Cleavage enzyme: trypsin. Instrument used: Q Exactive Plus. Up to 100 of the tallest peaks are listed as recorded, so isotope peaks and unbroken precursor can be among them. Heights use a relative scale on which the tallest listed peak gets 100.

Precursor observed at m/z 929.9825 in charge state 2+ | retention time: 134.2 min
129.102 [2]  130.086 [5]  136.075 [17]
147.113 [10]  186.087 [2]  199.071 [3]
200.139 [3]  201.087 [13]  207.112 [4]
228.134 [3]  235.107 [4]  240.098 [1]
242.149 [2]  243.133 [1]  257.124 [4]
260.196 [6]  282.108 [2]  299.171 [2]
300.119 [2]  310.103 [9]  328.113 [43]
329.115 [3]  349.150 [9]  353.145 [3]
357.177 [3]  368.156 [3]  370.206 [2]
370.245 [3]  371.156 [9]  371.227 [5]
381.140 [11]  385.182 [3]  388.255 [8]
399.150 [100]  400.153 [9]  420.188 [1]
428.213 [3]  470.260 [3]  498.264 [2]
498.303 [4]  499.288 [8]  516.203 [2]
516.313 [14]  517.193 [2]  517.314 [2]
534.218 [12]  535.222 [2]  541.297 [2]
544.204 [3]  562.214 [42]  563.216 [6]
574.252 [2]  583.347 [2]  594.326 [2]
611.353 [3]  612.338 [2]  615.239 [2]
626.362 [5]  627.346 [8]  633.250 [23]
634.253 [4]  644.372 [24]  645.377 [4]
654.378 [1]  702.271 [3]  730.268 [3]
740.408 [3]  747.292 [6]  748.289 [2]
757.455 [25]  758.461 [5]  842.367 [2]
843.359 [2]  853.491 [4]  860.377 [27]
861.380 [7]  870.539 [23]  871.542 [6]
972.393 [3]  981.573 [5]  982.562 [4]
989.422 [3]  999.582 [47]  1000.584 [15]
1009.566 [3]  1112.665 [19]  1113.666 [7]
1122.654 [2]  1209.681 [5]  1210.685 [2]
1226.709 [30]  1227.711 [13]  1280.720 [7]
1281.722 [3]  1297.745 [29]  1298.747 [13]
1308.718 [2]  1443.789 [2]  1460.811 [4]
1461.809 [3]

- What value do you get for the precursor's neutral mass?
  1857.950 Da, where the mass equals 2 times (m/z − 1.00728).

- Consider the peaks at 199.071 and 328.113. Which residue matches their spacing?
  Taking the difference yields 129.042, in agreement with glutamate (E), residue mass 129.043.

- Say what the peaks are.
  147.113,y1 +K
260.196,y2 +I
388.255,y3 +Q
516.313,y4 +Q
644.372,y5 +Q
757.455,y6 +L
870.539,y7 +L
999.582,y8 +E
1112.665,y9 +I
1226.709,y10 +N
1297.745,y11 +A
1460.811,y12 +Y
199.071,b2 +[Gln->pyro-Glu]-QS
328.113,b3 +E
399.150,b4 +A
562.214,b5 +Y
633.250,b6 +A
747.292,b7 +N
860.377,b8 +I
989.422,b9 +E
129.102,y1-H2O
130.086,y1-NH3
370.245,y3-H2O
371.227,y3-NH3
498.303,y4-H2O
499.288,y4-NH3
627.346,y5-NH3
981.573,y8-H2O
982.562,y8-NH3
1209.681,y10-NH3
1280.720,y11-NH3
1443.789,y12-NH3
310.103,b3-H2O
381.140,b4-H2O
544.204,b5-H2O
615.239,b6-H2O
730.268,b7-NH3
842.367,b8-H2O
972.393,b9-NH3
300.119,a3
371.156,a4
534.218,a5
186.087,int. AN
200.139,int. NI-CO
201.087,int. EA
207.112,int. AY-CO
228.134,int. NI
235.107,int. AY
242.149,int. LQ
243.133,int. IE
257.124,int. QQ
299.171,int. ANI
349.150,int. YAN
357.177,int. NIE
370.206,int. LQQ
385.182,int. QQQ
420.188,int. AYAN
428.213,int. ANIE
470.260,int. NIEL
498.264,int. LQQQ
136.075,immonium Y
329.115,b3 M+1
400.153,b4 M+1
517.314,y4 M+1
535.222,a5 M+1
563.216,b5 M+1
634.253,b6 M+1
645.377,y5 M+1
748.289,b7 M+1
758.461,y6 M+1
861.380,b8 M+1
871.542,y7 M+1
1000.584,y8 M+1
1113.666,y9 M+1
1210.685,y10-NH3 M+1
1227.711,y10 M+1
1281.722,y11-NH3 M+1
1298.747,y11 M+1
1461.809,y12 M+1

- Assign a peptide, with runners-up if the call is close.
  [Gln->pyro-Glu]-QSEAYANIELLQQQIK (0.99)